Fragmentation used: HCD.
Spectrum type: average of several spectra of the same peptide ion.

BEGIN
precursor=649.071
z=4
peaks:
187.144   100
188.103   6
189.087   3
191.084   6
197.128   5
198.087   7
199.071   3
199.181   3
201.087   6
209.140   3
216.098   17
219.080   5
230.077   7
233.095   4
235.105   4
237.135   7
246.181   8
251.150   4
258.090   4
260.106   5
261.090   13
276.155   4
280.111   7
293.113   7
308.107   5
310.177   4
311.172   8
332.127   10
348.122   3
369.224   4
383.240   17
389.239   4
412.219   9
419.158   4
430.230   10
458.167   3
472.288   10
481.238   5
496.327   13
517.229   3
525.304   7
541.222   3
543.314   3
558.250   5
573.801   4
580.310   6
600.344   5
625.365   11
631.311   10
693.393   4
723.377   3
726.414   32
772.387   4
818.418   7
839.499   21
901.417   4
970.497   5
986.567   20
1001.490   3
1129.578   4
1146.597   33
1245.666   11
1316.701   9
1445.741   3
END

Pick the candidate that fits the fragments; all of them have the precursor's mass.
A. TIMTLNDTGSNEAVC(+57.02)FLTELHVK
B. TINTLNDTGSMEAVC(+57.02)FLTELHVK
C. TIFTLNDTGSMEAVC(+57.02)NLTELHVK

The answer is TINTLNDTGSMEAVC(+57.02)FLTELHVK, option B. b and y ions with a match: 13 for A, 16 for B and 7 for C.

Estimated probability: 98%
Ions assigned: a2 (187.14), int NT-CO (188.10), int SM-CO (191.08), b2-H2O (197.13), int NT-H2O (198.09), int EA (201.09), int HV-CO (209.14), int NT (216.10), int SM (219.08), int ND (230.08), int ME-CO (233.10), int HV (237.14), y2 (246.18), int LH (251.15), int VC(+57.02) (260.11), int ME (261.09), int C(+57.02)F-CO (280.11), int C(+57.02)F (308.11), b3-H2O (311.17), int MEA (332.13), int SME (348.12), y3 (383.24), b4-H2O (412.22), int SMEA (419.16), b4 (430.23), int TELH (481.24), y4 (496.33), b5-H2O (525.30), b5 (543.31), y9²⁺ (573.80), y5 (625.37), y12²⁺ (723.38), y6 (726.41), b7 (772.39), y7 (839.50), y8 (986.57), y9-NH3 (1129.58), y9 (1146.60), y10 (1245.67), y11 (1316.70), y12 (1445.74)